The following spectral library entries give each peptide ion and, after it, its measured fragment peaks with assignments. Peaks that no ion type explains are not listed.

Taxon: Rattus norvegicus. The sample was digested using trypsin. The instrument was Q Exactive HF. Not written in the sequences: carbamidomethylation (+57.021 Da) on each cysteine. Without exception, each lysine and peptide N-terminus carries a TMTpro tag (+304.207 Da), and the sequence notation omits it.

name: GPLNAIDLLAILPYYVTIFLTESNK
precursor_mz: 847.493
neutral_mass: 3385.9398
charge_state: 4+
x: [120.081, 136.076, 157.134, 185.128, 211.144, 227.176, 229.118, 233.128, 261.124, 298.212, 300.155, 305.215, 362.236, 414.198, 424.187, 451.320, 523.255, 537.271, 565.362, 572.373, 624.302, 652.395, 686.415, 737.385, 757.453, 763.430, 781.437, 853.511, 870.537, 882.485, 968.536, 977.556, 985.564, 995.569, 1098.647, 1124.631, 1142.637, 1211.732, 1255.723, 1282.773, 1338.758, 1356.771, 1395.850, 1455.842]
i: [8, 5, 3, 2, 3, 3, 3, 6, 13, 3, 6, 6, 4, 3, 18, 22, 10, 3, 12, 13, 4, 24, 43, 6, 76, 2, 16, 3, 45, 28, 5, 3, 100, 15, 55, 2, 28, 27, 8, 18, 3, 11, 4, 2]
ann: ["F immonium", "Y immonium", "int(AI-CO)", "int(AI)", "int(PL)", "int(LL)", "int(ID)", "int(PY-CO)", "int(PY)", "int(LLA)", "int(AID)", "intact tag", "b_1", "int(NAID)", "int(PYY)", "y_1", "int(PYYV)", "int(LPYY)", "y_2", "b_3", "int(PYYVT)", "y_3", "b_4", "int(PYYVTI)", "b_5", "y_4-H2O", "y_4", "b_6-NH3", "b_6", "y_5", "b_7-NH3", "y_6-H2O", "b_7", "y_6", "b_8", "y_7-H2O", "y_7", "b_9", "y_8", "b_10", "y_9-H2O", "y_9", "b_11", "y_10"]
P(correct): 99%

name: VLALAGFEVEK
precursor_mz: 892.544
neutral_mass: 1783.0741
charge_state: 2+
x: [120.081, 305.214, 376.288, 451.320, 489.372, 517.367, 560.409, 562.351, 580.362, 588.404, 673.494, 679.431, 701.488, 772.525, 790.466, 808.474, 829.546, 948.619, 955.542, 976.615, 1012.563, 1083.601, 1105.658, 1196.684, 1204.726, 1267.722, 1333.771, 1380.806, 1784.079]
i: [10, 14, 13, 26, 2, 26, 3, 2, 17, 36, 3, 13, 30, 23, 2, 11, 13, 5, 7, 9, 29, 24, 16, 14, 9, 13, 8, 16, 100]
ann: ["F immonium", "intact tag", "a_1", "y_1", "a_2", "b_2", "a_3", "y_2-H2O", "y_2", "b_3", "a_4", "y_3", "b_4", "b_5", "y_4-H2O", "y_4", "b_6", "a_7", "y_5", "b_7", "y_6", "y_7", "b_8", "y_8", "b_9", "y_9", "b_10", "y_10", "prec"]
P(correct): 99%

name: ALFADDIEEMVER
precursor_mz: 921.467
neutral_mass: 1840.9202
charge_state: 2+
x: [120.081, 175.119, 305.215, 348.257, 376.252, 489.336, 534.271, 636.404, 663.313, 707.441, 792.356, 822.464, 905.440, 937.495, 1003.440, 1020.462, 1135.495, 1179.621, 1206.531, 1308.670, 1353.600, 1466.684, 1841.927]
i: [3, 15, 6, 5, 15, 10, 9, 6, 9, 4, 3, 5, 30, 16, 2, 23, 5, 5, 9, 6, 14, 13, 100]
ann: ["F immonium", "y_1", "intact tag", "a_1", "b_1", "b_2", "y_4", "b_3", "y_5", "b_4", "y_6", "b_5", "y_7", "b_6", "y_8-NH3", "y_8", "y_9", "b_8", "y_10", "b_9", "y_11", "y_12", "prec"]
P(correct): 99%

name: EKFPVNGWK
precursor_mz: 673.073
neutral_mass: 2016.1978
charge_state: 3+
x: [159.092, 305.214, 434.257, 451.320, 637.399, 694.421, 808.463, 866.559, 907.532, 985.633, 987.560, 1004.585, 1013.627, 1110.680, 1151.654, 1181.755, 1209.749, 1323.792, 1380.813, 2017.206]
i: [7, 27, 20, 63, 19, 44, 55, 32, 12, 38, 7, 76, 81, 11, 19, 22, 32, 30, 18, 100]
ann: ["W immonium", "intact tag", "b_1", "y_1", "y_2", "y_3", "y_4", "b_2", "y_5", "a_3", "y_6-NH3", "y_6", "b_3", "b_4", "y_7", "a_5", "b_5", "b_6", "b_7", "prec"]
P(correct): 99%

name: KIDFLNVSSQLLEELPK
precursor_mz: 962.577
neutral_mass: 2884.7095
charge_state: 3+
x: [120.081, 305.214, 451.320, 548.373, 661.457, 737.516, 772.489, 790.500, 901.531, 965.627, 1032.626, 1112.695, 1145.712, 1197.784, 1225.780, 1311.827, 1339.823, 1507.913, 1525.924, 1594.944, 1612.956, 1713.019, 1723.001, 1741.014, 1826.106, 1837.074, 1854.098, 1967.182, 2207.244, 2225.265]
i: [4, 7, 35, 100, 15, 6, 3, 11, 5, 23, 15, 7, 5, 4, 18, 4, 55, 10, 24, 22, 15, 13, 36, 53, 5, 22, 37, 11, 3, 8]
ann: ["F immonium", "intact tag", "y_1", "y_2", "y_3", "b_1", "y_4-H2O", "y_4", "y_5-H2O", "b_3", "y_6", "b_4", "y_7", "a_5", "b_5", "a_6", "b_6", "b_8-H2O", "b_8", "b_9-H2O", "b_9", "a_10", "b_10-H2O", "b_10", "a_11", "b_11-NH3", "b_11", "b_12", "b_14-H2O", "b_14"]
P(correct): 99%